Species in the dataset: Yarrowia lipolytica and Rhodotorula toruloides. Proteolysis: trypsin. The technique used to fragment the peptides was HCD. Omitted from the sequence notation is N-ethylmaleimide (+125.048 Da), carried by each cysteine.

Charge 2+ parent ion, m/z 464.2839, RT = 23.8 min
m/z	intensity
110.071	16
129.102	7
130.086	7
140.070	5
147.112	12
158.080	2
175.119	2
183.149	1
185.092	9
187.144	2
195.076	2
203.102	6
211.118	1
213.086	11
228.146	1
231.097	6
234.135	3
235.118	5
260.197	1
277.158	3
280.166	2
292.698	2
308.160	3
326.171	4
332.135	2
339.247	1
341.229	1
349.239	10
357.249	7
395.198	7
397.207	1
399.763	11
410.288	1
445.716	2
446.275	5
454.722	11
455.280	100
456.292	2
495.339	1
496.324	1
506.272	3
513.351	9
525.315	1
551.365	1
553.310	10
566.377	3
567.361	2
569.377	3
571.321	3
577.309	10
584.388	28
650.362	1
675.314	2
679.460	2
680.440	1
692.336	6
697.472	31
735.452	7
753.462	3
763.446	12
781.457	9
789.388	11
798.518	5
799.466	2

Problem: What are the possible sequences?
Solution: ETLARPLK (firm, 99%)

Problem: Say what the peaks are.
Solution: 129.102 is y1-H2O+, 130.086 is y1-NH3+, 147.112 is y1+, 203.102 is a2+, 213.086 is b2-H2O+, 228.146 is int. AR, 231.097 is b2+, 260.197 is y2+, 277.158 is b5-H2O++, 292.698 is y5++, 326.171 is b3-H2O+, 341.229 is int. LAR, 349.239 is y6++, 357.249 is y3+, 397.207 is b4-H2O+, 399.763 is y7++, 455.280 is p-H2O++, 495.339 is y4-H2O+, 496.324 is y4-NH3+, 513.351 is y4+, 553.310 is b5-H2O+, 567.361 is y5-NH3+, 571.321 is b5+, 584.388 is y5+, 650.362 is b6-H2O+, 680.440 is y6-NH3+, 697.472 is y6+, 753.462 is a7+, 763.446 is b7-H2O+, 781.457 is b7+, 798.518 is y7+

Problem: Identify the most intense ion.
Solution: Peak at m/z 455.280, assigned p-H2O++: the whole peptide after loss of water.

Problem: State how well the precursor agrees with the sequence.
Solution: The expected m/z is 464.2847, making the error -1.8 ppm.